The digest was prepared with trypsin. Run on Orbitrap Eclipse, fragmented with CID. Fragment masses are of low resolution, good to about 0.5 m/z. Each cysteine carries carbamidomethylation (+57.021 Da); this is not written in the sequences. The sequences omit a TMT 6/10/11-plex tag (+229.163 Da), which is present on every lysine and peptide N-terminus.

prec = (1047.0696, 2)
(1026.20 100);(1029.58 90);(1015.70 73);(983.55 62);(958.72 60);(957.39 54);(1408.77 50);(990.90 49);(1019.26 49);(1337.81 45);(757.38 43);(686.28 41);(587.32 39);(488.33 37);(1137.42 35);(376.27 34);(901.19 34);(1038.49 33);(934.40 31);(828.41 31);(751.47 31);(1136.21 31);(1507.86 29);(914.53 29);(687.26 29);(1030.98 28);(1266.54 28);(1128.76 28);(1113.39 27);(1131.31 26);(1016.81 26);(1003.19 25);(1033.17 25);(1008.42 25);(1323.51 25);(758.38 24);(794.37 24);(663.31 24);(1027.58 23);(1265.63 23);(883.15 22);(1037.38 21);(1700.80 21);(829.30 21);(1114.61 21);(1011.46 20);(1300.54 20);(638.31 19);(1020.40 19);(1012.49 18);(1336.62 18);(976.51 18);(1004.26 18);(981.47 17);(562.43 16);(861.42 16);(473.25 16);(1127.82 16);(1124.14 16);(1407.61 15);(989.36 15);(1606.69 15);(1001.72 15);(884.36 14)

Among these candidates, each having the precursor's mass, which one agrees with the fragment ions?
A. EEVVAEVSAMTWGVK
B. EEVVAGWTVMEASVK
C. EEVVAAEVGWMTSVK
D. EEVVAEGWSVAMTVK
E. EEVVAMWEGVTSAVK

The peptide is EEVVAAEVGWMTSVK (C). Looking at matched b and y ions, we get 7 for A, 8 for B, 16 for C, 7 for D and 8 for E.

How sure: confident
Assigned peaks: [(376.27, "y1+"), (562.43, "y3+"), (663.31, "y4+"), (794.37, "y5+"), (1037.38, "y7+"), (1265.63, "y9+"), (1336.62, "y10+"), (1407.61, "y11+"), (488.33, "b2+"), (587.32, "b3+"), (686.28, "b4+"), (757.38, "b5+"), (828.41, "b6+"), (957.39, "b7+"), (1113.39, "b9+"), (758.38, "b5+ isotope"), (829.30, "b6+ isotope")]